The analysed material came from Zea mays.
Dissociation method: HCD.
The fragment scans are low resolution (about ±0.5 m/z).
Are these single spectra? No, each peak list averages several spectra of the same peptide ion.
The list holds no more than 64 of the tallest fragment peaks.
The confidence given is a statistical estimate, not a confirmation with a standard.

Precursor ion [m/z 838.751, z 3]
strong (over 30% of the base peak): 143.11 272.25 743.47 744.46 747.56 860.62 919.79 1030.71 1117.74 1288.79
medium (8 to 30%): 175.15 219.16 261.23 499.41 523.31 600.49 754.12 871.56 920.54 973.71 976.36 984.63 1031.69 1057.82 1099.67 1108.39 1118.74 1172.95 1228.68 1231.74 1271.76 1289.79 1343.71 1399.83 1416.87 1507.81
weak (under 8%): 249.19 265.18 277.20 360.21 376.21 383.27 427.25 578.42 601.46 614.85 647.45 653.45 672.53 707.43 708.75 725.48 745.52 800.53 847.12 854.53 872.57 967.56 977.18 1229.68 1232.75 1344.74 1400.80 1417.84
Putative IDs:
1. AVETYLFALYDEDLKPGPTSER, almost certain, 99%
PTMs: none
Theoretical neutral mass: 2513.2326 Da
Intensity explained: 43%
Cleavages seen: 13 of 21
Order not fixed by the main ion series: A1-V2, F7-L9, P16-E21
Fragment annotation: 143.11 a2, 175.15 y1, 272.25 a3, 383.27 b4-H2O, 614.85 y11++, 672.53 y12++, 708.75 b12++, 725.48 y7-H2O, 743.47 y7, 744.46 y7 iso1, 754.12 y13++, 854.53 y8-NH3, 871.56 y8, 872.57 y8 iso1, 919.79 y16++, 976.36 y17++, 984.63 y9, 1057.82 y18++, 1099.67 y10, 1108.39 y19++, 1172.95 y20++, 1228.68 y11, 1229.68 y11 iso1, 1343.71 y12, 1344.74 y12 iso1